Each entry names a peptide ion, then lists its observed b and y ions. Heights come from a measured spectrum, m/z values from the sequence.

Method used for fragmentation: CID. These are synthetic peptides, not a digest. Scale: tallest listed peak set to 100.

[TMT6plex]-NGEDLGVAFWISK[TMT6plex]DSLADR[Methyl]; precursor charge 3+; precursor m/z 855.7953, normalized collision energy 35
344.213 / 5 "b1", 375.199 / 1 "y3", 401.235 / 3 "b2", 488.283 / 2 "y4", 524.303 / 3 "y7 2+", 530.277 / 7 "b3", 567.819 / 5 "y8 2+", 575.315 / 46 "y5", 624.361 / 6 "y9 2+", 645.304 / 49 "b4"
690.342 / 8 "y6", 717.401 / 14 "y10 2+", 758.388 / 9 "b5", 790.935 / 9 "y11 2+", 815.410 / 25 "b6", 826.454 / 18 "y12 2+", 875.988 / 2 "y13 2+", 904.499 / 10 "y14 2+", 914.478 / 14 "b7", 938.522 / 13 "b13 2+"
961.041 / 63 "y15 2+", 985.515 / 19 "b8", 996.036 / 98 "b14 2+", 1018.554 / 12 "y16 2+", 1039.552 / 8 "b15 2+", 1047.600 / 5 "y7", 1083.076 / 4 "y17 2+", 1096.094 / 8 "b16 2+", 1111.586 / 14 "y18 2+", 1131.612 / 8 "b17 2+"
1132.584 / 23 "b9", 1134.632 / 19 "y8", 1189.126 / 100 "b18 2+", 1247.716 / 9 "y9", 1318.663 / 5 "b10", 1431.747 / 4 "b11", 1433.795 / 5 "y10", 1580.863 / 2 "y11", 1651.901 / 2 "y12"

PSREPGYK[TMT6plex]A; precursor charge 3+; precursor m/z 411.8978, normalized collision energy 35
235.622 / 1 "b4 2+", 284.148 / 1 "b5 2+", 312.659 / 5 "b6 2+", 334.202 / 3 "y4 2+", 341.193 / 1 "b3", 382.729 / 100 "y5 2+", 394.190 / 20 "b7 2+", 447.313 / 22 "y2", 470.236 / 3 "b4", 525.301 / 5 "y7 2+"
568.817 / 31 "y8 2+", 572.819 / 7 "b8 2+", 610.376 / 3 "y3", 624.310 / 4 "b6"

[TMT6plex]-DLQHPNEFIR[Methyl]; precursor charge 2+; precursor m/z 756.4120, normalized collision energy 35
302.219 / 3 "y2", 345.197 / 8 "b1", 395.216 / 1 "y6 2+", 410.729 / 2 "b5 2+", 449.287 / 6 "y3", 458.281 / 8 "b2", 463.746 / 1 "y7 2+", 527.775 / 4 "y8 2+", 532.272 / 12 "b7 2+", 578.330 / 2 "y4"
584.317 / 4 "y9 2+", 586.340 / 20 "b3", 605.806 / 31 "b8 2+", 662.348 / 16 "b9 2+", 692.373 / 8 "y5", 723.399 / 100 "b4", 789.425 / 32 "y6", 926.484 / 23 "y7", 934.494 / 3 "b6", 1054.543 / 10 "y8"
1063.537 / 2 "b7", 1167.627 / 9 "y9", 1210.605 / 5 "b8", 1323.689 / 8 "b9"

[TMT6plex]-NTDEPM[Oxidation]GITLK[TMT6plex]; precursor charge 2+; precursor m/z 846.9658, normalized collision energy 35
376.276 / 15 "y1", 489.360 / 8 "y2", 560.288 / 100 "b3", 590.407 / 23 "y3", 689.330 / 54 "b4", 760.513 / 8 "y5", 1004.601 / 31 "y7", 1103.524 / 8 "b8", 1133.644 / 38 "y8"

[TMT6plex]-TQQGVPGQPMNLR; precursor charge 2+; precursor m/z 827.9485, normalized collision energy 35
288.203 / 1 "y2", 331.218 / 5 "b1", 402.246 / 1 "y3", 456.740 / 2 "y8 2+", 459.276 / 7 "b2", 587.335 / 13 "b3", 630.339 / 21 "y5", 644.357 / 33 "b4", 743.425 / 77 "b5", 758.398 / 2 "y6"
815.419 / 3 "y7", 897.499 / 3 "b7", 912.472 / 100 "y8", 1011.540 / 5 "y9", 1025.558 / 26 "b8", 1068.562 / 18 "y10", 1196.620 / 8 "y11", 1253.651 / 2 "b10", 1324.679 / 7 "y12", 1367.694 / 2 "b11"
1480.778 / 4 "b12"

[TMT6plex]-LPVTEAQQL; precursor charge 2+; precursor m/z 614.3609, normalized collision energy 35
260.160 / 33 "y2", 343.254 / 40 "b1", 388.219 / 17 "y3", 459.256 / 17 "y4", 539.375 / 70 "b3", 588.299 / 10 "y5", 640.423 / 23 "b4", 689.346 / 37 "y6", 769.466 / 67 "b5", 840.503 / 67 "b6"
885.468 / 33 "y8", 968.561 / 100 "b7"

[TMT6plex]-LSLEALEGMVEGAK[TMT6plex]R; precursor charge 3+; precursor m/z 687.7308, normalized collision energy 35
330.721 / 46 "y4 2+", 343.254 / 18 "b1", 395.243 / 4 "y5 2+", 430.286 / 14 "b2", 444.777 / 5 "y6 2+", 510.297 / 5 "y7 2+", 532.377 / 2 "y2", 538.808 / 100 "y8 2+", 543.370 / 14 "b3", 603.414 / 14 "y3"
659.871 / 9 "y10 2+", 660.435 / 28 "y4", 672.413 / 39 "b4", 695.390 / 30 "y11 2+", 743.450 / 47 "b5", 759.911 / 26 "y12 2+", 789.478 / 18 "y5", 816.453 / 23 "y13 2+", 856.534 / 21 "b6", 859.969 / 98 "y14 2+"
888.546 / 12 "y6", 944.037 / 30 "b14 2+", 985.577 / 32 "b7", 1019.587 / 4 "y7", 1042.598 / 23 "b8", 1076.608 / 16 "y8", 1173.639 / 9 "b9", 1205.651 / 9 "y9", 1272.707 / 4 "b10", 1318.735 / 4 "y10"
1389.772 / 2 "y11", 1401.750 / 9 "b11"

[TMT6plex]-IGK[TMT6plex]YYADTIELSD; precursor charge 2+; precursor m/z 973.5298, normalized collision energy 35
343.254 / 4 "b1", 400.276 / 1 "b2", 576.288 / 3 "y5", 577.852 / 7 "b6 2+", 635.366 / 75 "b7 2+", 677.335 / 21 "y6", 685.890 / 43 "b8 2+", 742.432 / 45 "b9 2+", 757.534 / 9 "b3", 773.896 / 12 "y11 2+"
792.362 / 8 "y7", 802.406 / 5 "y12 2+", 806.953 / 100 "b10 2+", 863.399 / 91 "y8", 907.011 / 78 "b12 2+", 920.597 / 11 "b4", 1026.463 / 3 "y9", 1083.660 / 7 "b5", 1154.697 / 6 "b6", 1189.526 / 1 "y10"
1269.724 / 9 "b7", 1370.772 / 3 "b8", 1483.856 / 4 "b9", 1603.805 / 5 "y12", 1612.899 / 1 "b10"

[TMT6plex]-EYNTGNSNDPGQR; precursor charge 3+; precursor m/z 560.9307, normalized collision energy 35
175.119 / 3 "y1", 229.130 / 3 "y4 2+", 303.178 / 3 "y2", 359.213 / 2 "b1", 360.199 / 19 "y3", 387.180 / 3 "y7 2+", 444.202 / 6 "y8 2+", 457.252 / 100 "y4", 472.713 / 5 "y9 2+", 522.276 / 11 "b2"
523.237 / 13 "y10 2+", 572.279 / 16 "y5", 580.258 / 4 "y11 2+", 636.319 / 8 "b3", 686.322 / 23 "y6", 737.367 / 6 "b4", 773.354 / 23 "y7", 794.388 / 5 "b5", 887.397 / 11 "y8", 908.431 / 1 "b6"
944.418 / 14 "y9"

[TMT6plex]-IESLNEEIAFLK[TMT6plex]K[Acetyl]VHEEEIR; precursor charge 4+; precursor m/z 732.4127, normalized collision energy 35
288.203 / 24 "y2", 343.254 / 2 "b1", 406.698 / 10 "y6 2+", 417.246 / 3 "y3", 456.233 / 2 "y7 2+", 472.297 / 13 "b2", 480.279 / 3 "y9 3+", 541.285 / 5 "y8 2+", 546.288 / 4 "y4", 559.329 / 8 "b3"
566.996 / 5 "y11 3+", 590.675 / 20 "y12 3+", 628.370 / 5 "y13 3+", 671.384 / 3 "y14 3+", 672.413 / 17 "b4", 675.331 / 14 "y5", 714.398 / 19 "y15 3+", 719.914 / 30 "y9 2+", 751.440 / 3 "b15 3+", 776.456 / 20 "y10 2+"
786.456 / 15 "b5", 790.107 / 1 "y17 3+", 794.454 / 15 "b16 3+", 812.390 / 41 "y6", 837.468 / 12 "b17 3+", 849.991 / 54 "y11 2+", 862.132 / 2 "y19 3+", 880.483 / 100 "b18 3+", 885.509 / 69 "y12 2+", 911.458 / 6 "y7"
915.498 / 14 "b6", 918.177 / 3 "b19 3+", 923.540 / 2 "b12 2+", 942.051 / 42 "y13 2+", 1006.573 / 7 "y14 2+", 1008.593 / 10 "b13 2+", 1044.541 / 35 "b7", 1058.127 / 15 "b14 2+", 1081.564 / 4 "y8", 1157.625 / 3 "b8"
1228.662 / 4 "b9", 1375.731 / 2 "b10"

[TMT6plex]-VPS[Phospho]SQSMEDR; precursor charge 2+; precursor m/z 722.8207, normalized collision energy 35
290.146 / 17 "y2", 329.239 / 100 "b1", 419.188 / 4 "y3", 426.291 / 1 "b2", 510.179 / 2 "y8 2+", 550.229 / 6 "y4", 558.705 / 4 "y9 2+", 593.290 / 7 "b3", 637.261 / 18 "y5", 680.322 / 9 "b4"
765.320 / 5 "y6", 808.380 / 8 "b5", 852.352 / 51 "y7", 895.412 / 1 "b6", 1019.350 / 66 "y8", 1026.453 / 1 "b7", 1116.403 / 59 "y9", 1155.495 / 14 "b8", 1270.522 / 16 "b9"

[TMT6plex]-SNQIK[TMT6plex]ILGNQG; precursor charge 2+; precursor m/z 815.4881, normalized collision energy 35
317.202 / 4 "b1", 318.141 / 1 "y3", 431.245 / 5 "b2", 488.246 / 3 "y5", 515.326 / 54 "b5 2+", 559.304 / 18 "b3", 571.869 / 76 "b6 2+", 601.330 / 2 "y6", 628.411 / 100 "b7 2+", 656.921 / 30 "b8 2+"
672.388 / 15 "b4", 713.943 / 48 "b9 2+", 777.972 / 63 "b10 2+", 958.588 / 23 "y7", 1029.646 / 19 "b5", 1071.672 / 9 "y8", 1142.730 / 16 "b6", 1199.731 / 4 "y9", 1255.814 / 7 "b7", 1312.835 / 4 "b8"
1313.774 / 8 "y10", 1426.878 / 2 "b9"

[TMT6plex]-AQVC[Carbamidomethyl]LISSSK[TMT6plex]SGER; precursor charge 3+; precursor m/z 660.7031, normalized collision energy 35
301.207 / 3 "b1", 304.162 / 22 "y2", 429.266 / 8 "b2", 446.756 / 3 "y6 2+", 448.215 / 2 "y4", 490.272 / 2 "y7 2+", 528.334 / 6 "b3", 533.788 / 5 "y8 2+", 590.330 / 4 "y9 2+", 646.872 / 4 "y10 2+"
688.365 / 9 "b4", 726.888 / 4 "y11 2+", 766.947 / 8 "b10 2+", 776.422 / 6 "y12 2+", 801.449 / 10 "b5", 805.473 / 2 "y5", 810.463 / 3 "b11 2+", 838.974 / 100 "b12 2+", 840.451 / 11 "y13 2+", 892.505 / 3 "y6"
903.495 / 28 "b13 2+", 914.533 / 10 "b6", 979.537 / 2 "y7", 1001.565 / 2 "b7", 1066.569 / 6 "y8", 1179.653 / 2 "y9"

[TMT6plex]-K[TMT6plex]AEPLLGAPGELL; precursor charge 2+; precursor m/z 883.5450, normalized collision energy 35
528.303 / 42 "y5", 555.868 / 11 "b6 2+", 584.379 / 17 "b7 2+", 587.428 / 3 "b1", 599.340 / 4 "y6", 619.897 / 43 "b8 2+", 656.361 / 1 "y7", 658.465 / 3 "b2", 668.424 / 2 "b9 2+", 696.934 / 6 "b10 2+"
761.456 / 66 "b11 2+", 769.445 / 3 "y8", 787.508 / 19 "b3", 817.998 / 46 "b12 2+", 979.582 / 8 "y10", 997.645 / 11 "b5", 1110.729 / 24 "b6", 1167.750 / 13 "b7", 1238.787 / 100 "b8"